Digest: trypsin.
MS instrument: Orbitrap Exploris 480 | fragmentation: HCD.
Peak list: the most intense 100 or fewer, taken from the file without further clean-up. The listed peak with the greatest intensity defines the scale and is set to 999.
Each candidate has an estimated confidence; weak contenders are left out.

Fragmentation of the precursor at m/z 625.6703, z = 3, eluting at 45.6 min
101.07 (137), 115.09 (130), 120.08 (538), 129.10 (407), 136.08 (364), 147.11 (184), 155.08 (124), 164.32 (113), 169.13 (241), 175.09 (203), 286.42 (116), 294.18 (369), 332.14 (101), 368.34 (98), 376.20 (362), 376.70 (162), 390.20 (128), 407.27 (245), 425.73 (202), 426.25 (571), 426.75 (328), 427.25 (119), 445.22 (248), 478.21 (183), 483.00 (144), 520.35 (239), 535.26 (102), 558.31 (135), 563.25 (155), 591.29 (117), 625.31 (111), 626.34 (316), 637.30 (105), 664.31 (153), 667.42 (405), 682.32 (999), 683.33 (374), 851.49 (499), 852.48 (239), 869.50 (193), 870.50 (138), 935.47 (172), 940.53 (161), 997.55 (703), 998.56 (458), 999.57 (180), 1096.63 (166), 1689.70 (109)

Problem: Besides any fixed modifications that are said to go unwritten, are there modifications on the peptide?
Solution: Yes. To report: oxidation on W11.

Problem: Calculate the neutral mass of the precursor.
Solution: The neutral mass is 1873.989 Da, from (m/z − 1.00728) × 3.

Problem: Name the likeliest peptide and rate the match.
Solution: FKDAYGPVGAW[+15.9949]FLLFK
How sure: 90%

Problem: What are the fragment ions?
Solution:
120.08	imm F
129.10	y1-H2O
136.08	imm Y
147.11	y1
155.08	int. GP
294.18	y2
390.20	b7^2
407.27	y3
478.21	int. GAW[+15.9949]F
520.35	y4
664.31	b6-H2O
667.42	y5
682.32	b6
683.33	b6+i
869.50	y6
870.50	y6+i
935.47	b9
940.53	y7
997.55	y8
998.56	y8+i
999.57	y8+2i
1096.63	y9

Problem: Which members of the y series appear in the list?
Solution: y1, y2, y3, y4, y5, y6, y7, y8 and y9.

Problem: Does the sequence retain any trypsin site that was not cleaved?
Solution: 1 missed, following K2.

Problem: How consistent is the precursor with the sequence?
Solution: m/z calculated: 625.6662. Resulting error: +6.6 ppm.